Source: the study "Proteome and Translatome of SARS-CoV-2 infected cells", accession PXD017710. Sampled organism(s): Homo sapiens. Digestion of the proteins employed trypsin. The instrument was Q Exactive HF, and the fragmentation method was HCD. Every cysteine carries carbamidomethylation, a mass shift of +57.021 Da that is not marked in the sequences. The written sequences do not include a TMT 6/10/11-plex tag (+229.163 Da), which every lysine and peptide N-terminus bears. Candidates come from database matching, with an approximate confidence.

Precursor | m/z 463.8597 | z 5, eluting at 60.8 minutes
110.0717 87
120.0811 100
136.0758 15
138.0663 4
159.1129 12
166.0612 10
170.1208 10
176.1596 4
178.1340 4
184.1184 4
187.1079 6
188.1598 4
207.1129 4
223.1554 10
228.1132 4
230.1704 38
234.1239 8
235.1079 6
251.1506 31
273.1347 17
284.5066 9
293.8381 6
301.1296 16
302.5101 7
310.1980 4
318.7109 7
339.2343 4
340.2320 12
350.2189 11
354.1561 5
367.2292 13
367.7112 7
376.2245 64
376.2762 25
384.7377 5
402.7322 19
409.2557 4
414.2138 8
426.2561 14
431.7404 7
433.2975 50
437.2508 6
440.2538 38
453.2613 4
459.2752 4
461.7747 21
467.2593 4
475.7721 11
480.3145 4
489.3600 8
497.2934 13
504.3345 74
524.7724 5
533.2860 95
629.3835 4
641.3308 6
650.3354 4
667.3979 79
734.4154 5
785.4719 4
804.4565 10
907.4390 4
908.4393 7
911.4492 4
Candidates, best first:
* HLRDQADFSVLHYAGK - 99%
Mods: only the fixed ones; Chemical formula: C99[13C]8H165N27[15N]2O28; Theoretical neutral mass: 2314.2588 Da; Error: +1.4 ppm; Backbone bonds with an ion: 14 of 15; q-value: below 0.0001; Protein match: Myosin-14 (MYH14, Q7Z406); Protein positions: 587-602; Residues whose order the peaks leave open: F8-S9
Ions assigned: 110.0717 imm H | 120.0811 imm F | 136.0758 imm Y | 159.1129 int. SV-CO | 184.1184 b1²⁺ | 187.1079 int. SV | 207.1129 int. FS-CO | 230.1704 cleaved tag | 235.1079 int. FS | 251.1506 b4³⁺ | 273.1347 int. HY-CO | 293.8381 b5³⁺ | 301.1296 int. HY | 310.1980 b3-NH3²⁺ | 318.7109 b3²⁺ | 339.2343 a1 | 350.2189 int. VLH | 367.2292 b1 | 367.7112 b4-NH3²⁺ | 376.2245 b4²⁺ | 376.2762 y1 | 402.7322 y5²⁺ | 414.2138 int. LHY | 431.7404 b5-NH3²⁺ | 433.2975 y2 | 437.2508 int. SVLH | 440.2538 b5²⁺ | 459.2752 y6²⁺ | 467.2593 b6-NH3²⁺ | 475.7721 b6²⁺ | 480.3145 b2 | 504.3345 y3 | 524.7724 b7-NH3²⁺ | 533.2860 b7²⁺ | 641.3308 b9-H2O²⁺ | 650.3354 b9²⁺ | 667.3979 y4 | 734.4154 b4-NH3 | 804.4565 y5